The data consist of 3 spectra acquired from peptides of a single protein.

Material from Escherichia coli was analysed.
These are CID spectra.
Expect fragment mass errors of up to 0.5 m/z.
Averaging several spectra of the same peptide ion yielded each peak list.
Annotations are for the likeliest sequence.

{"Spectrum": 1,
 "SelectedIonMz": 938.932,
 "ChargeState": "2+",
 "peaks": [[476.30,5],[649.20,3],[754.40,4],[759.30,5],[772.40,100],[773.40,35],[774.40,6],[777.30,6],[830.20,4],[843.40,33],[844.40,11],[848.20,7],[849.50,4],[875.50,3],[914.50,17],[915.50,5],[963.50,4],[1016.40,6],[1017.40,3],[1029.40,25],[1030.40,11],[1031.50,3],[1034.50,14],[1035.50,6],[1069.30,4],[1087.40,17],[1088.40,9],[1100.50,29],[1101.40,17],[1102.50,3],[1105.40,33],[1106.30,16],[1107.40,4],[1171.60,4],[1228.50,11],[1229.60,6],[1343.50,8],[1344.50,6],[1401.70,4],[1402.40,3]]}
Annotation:
  476.30 y4
  772.40 y7
  843.40 y8
  914.50 y9
  1029.40 y10
  1100.50 y11
  1171.60 y12
  1228.50 y13
  1343.50 y14
  649.20 b6
  777.30 b8
  848.20 b9
  963.50 b10
  1034.50 b11
  1105.40 b12
  1401.70 b15
  754.40 y7-H2O
  759.30 b8-H2O
  1016.40 b11-H2O
  1087.40 b12-H2O
  773.40 y7 13C
  844.40 y8 13C
  915.50 y9 13C
  1030.40 y10 13C
  1035.50 b11 13C
  1088.40 b12-H2O 13C
  1101.40 y11 13C
  1106.30 b12 13C
  1229.60 y13 13C
  1344.50 y14 13C
Peptide: IFDSADGAADAAPAQAEEK, probability 0.99

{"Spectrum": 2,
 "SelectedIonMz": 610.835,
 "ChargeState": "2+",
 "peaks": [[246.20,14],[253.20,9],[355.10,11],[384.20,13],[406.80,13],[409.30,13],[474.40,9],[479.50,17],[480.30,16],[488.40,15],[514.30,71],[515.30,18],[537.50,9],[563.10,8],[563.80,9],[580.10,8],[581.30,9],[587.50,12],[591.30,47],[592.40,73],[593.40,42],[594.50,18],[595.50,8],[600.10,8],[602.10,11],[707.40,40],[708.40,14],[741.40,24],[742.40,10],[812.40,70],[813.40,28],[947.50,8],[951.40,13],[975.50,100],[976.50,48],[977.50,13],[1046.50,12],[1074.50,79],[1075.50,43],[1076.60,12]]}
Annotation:
  246.20 y2
  409.30 y3
  480.30 y4
  707.40 y6
  951.40 y8
  514.30 b4
  741.40 b6
  812.40 b7
  406.80 b7²⁺
  975.50 b8
  488.40 b8²⁺
  1074.50 b9
  591.30 y5-NH3
  253.20 b2-NH3
  947.50 a8
  602.10 precursor-H2O²⁺
  515.30 b4 13C
  708.40 y6 13C
  742.40 b6 13C
  813.40 b7 13C
  976.50 b8 13C
  1075.50 b9 13C
Peptide: LREDVQAYVK, probability 0.99

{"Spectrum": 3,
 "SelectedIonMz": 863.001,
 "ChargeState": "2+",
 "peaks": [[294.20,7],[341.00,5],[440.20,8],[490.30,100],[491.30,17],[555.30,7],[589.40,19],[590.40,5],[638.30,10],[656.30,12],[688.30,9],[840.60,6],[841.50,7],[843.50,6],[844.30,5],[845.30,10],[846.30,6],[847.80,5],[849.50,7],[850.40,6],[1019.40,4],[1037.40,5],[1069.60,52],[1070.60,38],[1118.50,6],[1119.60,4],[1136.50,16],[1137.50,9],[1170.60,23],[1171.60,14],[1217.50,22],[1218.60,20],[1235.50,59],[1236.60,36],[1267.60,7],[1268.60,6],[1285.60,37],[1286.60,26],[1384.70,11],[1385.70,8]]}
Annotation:
  294.20 y2
  490.30 y4
  589.40 y5
  688.30 y6
  1069.60 y10
  1170.60 y11
  1285.60 y12
  1384.70 y13
  341.00 b4
  440.20 b5
  555.30 b6
  656.30 b7
  1037.40 b11
  1136.50 b12
  1235.50 b13
  841.50 y8-NH3
  1267.60 y12-H2O
  638.30 b7-H2O
  849.50 b9-H2O
  1019.40 b11-H2O
  1118.50 b12-H2O
  1217.50 b13-H2O
  491.30 y4 13C
  590.40 y5 13C
  1070.60 y10 13C
  1137.50 b12 13C
  1171.60 y11 13C
  1236.60 b13 13C
  1286.60 y12 13C
  1385.70 y13 13C
Peptide: IGVAVDTPNGLVVPVFK, probability 0.99

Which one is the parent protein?
Dihydrolipoyllysine-residue acetyltransferase component of pyruvate dehydrogenase complex (aceF, P06959).

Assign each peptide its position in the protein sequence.
IFDSADGAADAAPAQAEEK (73-91), LREDVQAYVK (357-366), IGVAVDTPNGLVVPVFK (496-512).

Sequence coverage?
The covered part amounts to 46 of 630 residues (7%).